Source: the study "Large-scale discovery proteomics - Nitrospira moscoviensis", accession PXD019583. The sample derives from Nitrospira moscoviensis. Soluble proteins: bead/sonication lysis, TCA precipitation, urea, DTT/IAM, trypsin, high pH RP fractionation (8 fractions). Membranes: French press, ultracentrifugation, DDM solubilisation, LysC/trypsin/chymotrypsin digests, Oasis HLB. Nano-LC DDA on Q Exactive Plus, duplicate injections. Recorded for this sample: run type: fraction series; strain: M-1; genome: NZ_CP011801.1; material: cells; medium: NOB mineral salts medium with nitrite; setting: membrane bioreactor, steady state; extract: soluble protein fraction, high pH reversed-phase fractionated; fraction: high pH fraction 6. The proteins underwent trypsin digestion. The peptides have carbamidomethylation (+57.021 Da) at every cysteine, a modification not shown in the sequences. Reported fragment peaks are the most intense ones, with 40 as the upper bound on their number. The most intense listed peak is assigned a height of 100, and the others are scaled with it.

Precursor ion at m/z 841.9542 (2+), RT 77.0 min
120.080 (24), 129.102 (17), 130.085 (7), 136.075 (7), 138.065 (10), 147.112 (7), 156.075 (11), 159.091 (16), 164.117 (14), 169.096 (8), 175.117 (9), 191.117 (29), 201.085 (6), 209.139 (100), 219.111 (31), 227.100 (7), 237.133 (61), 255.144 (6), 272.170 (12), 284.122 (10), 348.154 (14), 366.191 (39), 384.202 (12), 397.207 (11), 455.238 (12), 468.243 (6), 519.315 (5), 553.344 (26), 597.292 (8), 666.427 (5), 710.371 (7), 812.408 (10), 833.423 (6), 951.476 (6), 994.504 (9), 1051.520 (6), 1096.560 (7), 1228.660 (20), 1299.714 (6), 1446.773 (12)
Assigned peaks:
147.112 → y1 +K
519.315 → y5
1228.660 → y12
1299.714 → y13 +A
1446.773 → y14 +F
237.133 → b2 +HV
384.202 → b3 +F
455.238 → b4 +A
1051.520 → b10
129.102 → y1-H2O
130.085 → y1-NH3
366.191 → b3-H2O
833.423 → b8-H2O
209.139 → a2
169.096 → internal-AP
191.117 → internal-FA-CO
201.085 → internal-AE
219.111 → internal-FA
284.122 → internal-PGE
397.207 → internal-PGEL
468.243 → internal-PGELA
120.080 → immonium F
Assignment: HVFAPGELAELTASIK
Estimated probability: 90%
Other contenders: none in contention
Theoretical neutral mass: 1681.9039 Da
Precursor mass error: -6.0 ppm
Share of listed intensity explained: 70%
Protein: Chromosomal partitioning protein ParB (parB, A0A0K2G720)
Species: Nitrospira moscoviensis
Neutral mass: 1681.894 Da